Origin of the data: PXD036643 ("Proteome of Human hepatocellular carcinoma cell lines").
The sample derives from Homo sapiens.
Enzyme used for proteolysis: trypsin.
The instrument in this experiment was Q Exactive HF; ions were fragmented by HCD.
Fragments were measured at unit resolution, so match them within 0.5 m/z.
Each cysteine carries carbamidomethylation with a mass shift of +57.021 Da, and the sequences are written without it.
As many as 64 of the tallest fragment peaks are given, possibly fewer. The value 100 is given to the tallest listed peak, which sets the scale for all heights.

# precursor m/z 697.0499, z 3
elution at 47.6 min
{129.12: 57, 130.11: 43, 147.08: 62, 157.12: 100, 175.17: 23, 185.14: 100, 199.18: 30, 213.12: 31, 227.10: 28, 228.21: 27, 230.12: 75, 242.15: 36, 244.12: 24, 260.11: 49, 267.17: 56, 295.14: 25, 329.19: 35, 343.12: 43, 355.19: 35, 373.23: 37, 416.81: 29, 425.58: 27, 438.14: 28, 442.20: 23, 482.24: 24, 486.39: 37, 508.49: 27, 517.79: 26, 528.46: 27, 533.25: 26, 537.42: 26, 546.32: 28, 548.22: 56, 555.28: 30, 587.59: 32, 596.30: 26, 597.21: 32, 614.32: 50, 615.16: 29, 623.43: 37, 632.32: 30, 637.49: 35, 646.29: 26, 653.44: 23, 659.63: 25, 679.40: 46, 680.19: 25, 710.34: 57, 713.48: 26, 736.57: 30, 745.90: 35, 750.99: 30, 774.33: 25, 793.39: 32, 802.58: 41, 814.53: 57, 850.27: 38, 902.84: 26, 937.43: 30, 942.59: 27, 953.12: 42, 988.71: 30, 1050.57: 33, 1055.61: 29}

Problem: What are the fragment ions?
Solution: y1 +K = 147.08, y2 +I = 260.11, y4 +LL = 486.39, y5 +Q = 614.32, y6 +V = 713.48, y7 +T = 814.53, y8 +Q = 942.59, y9 +L = 1055.61, y9^2 = 528.46, y13^2 = 750.99, y16^2 +STD = 902.84, y17^2 +T = 953.12, y18^2 +A = 988.71, y18^3 = 659.63, b2 +LA = 185.14, b6^2 = 295.14, b10^2 = 517.79, b15^2 = 802.58, y1-H2O = 129.12, y2-H2O = 242.15, a2 = 157.12, b4-H2O or y3-H2O = 355.19, y3 or b4 = 373.23

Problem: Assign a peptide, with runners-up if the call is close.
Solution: LATSTDHGHNLQTVQLLIK [very strong]

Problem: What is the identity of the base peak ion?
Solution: m/z: 157.12 | Ion: a2 | Description: the first 2 residues (LA), charge 1+, minus CO